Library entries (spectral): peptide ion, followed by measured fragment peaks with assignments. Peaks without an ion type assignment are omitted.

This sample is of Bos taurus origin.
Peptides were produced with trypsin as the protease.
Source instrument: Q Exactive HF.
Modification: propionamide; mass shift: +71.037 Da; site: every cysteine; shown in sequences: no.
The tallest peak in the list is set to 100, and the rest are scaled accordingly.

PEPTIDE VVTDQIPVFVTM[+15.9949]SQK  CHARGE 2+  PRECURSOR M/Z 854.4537
{120.081, 13.7} [immonium F]
{129.102, 15.7} [y1-H2O]
{130.086, 7.1} [y1-NH3]
{147.113, 10.7} [y1]
{171.149, 19.9} [a2]
{199.144, 15.6} [b2]
{300.191, 8.5} [b3]
{344.197, 9.3} [y3-H2O]
{345.139, 36.5} [int TDQ]
{415.216, 6.6} [b4]
{444.206, 13.2} [int VTDQ]
{458.224, 13.5} [int TDQI]
{543.278, 11.2} [b5]
{610.278, 10.9} [y5]
{638.341, 9.3} [b6-H2O]
{656.363, 16.5} [b6]
{988.549, 61.7} [y9-CH4SO]
{1052.543, 100.0} [y9]
{1165.627, 9.8} [y10]
Match confidence: 99%

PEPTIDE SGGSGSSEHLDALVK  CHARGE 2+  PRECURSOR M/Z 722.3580
{129.102, 49.9} [y1-H2O]
{130.086, 49.3} [y1-NH3]
{145.061, 38.1} [b2]
{147.113, 93.4} [y1]
{246.181, 73.2} [y2]
{430.304, 64.5} [y4]
{641.327, 30.4} [y13-H2O 2+]
{650.332, 46.3} [y13 2+]
{658.419, 40.5} [y6]
{678.842, 67.3} [y14 2+]
{713.838, 32.2} [precursor-NH3 2+]
{1014.414, 47.7} [b11]
{1085.442, 45.9} [b12]
{1155.607, 56.4} [y11]
{1198.544, 100.0} [b13]
Match confidence: 99%

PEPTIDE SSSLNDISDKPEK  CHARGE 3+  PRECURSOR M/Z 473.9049
{102.055, 36.2} [immonium E]
{129.103, 81.9} [y1-H2O]
{130.087, 26.3} [y1-NH3]
{147.077, 100.0} [a2]
{147.113, 75.0} [y1]
{157.062, 18.2} [b2-H2O]
{175.072, 50.9} [b2]
{373.206, 20.7} [y3]
{456.247, 22.1} [int LNDI]
{501.308, 22.7} [y4]
{523.261, 41.6} [y9 2+]
{616.332, 17.1} [y5]
{623.316, 38.4} [y11 2+]
{703.362, 69.1} [y6]
{816.448, 26.9} [y7]
{1045.521, 24.6} [y9]
Match confidence: 99%

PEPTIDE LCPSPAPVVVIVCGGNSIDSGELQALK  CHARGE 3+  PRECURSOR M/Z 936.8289
{260.142, 68.5} [a2]
{260.197, 31.4} [y2]
{288.137, 100.0} [b2]
{296.195, 19.6} [int PVV]
{331.234, 31.7} [y3]
{353.182, 40.5} [int PSPA]
{459.293, 22.0} [y4]
{572.378, 23.0} [y5]
{640.310, 40.7} [b6]
{758.442, 22.4} [y7]
{836.433, 33.0} [b8]
{845.470, 69.5} [y8]
{960.493, 96.3} [y9]
{1034.555, 35.5} [b10]
{1073.568, 42.0} [y10]
{1160.606, 37.3} [y11]
{1246.712, 32.8} [b12]
{1371.669, 22.5} [y14-NH3]
{1388.705, 57.1} [y14]
{1562.755, 75.3} [y15]
Match confidence: 99%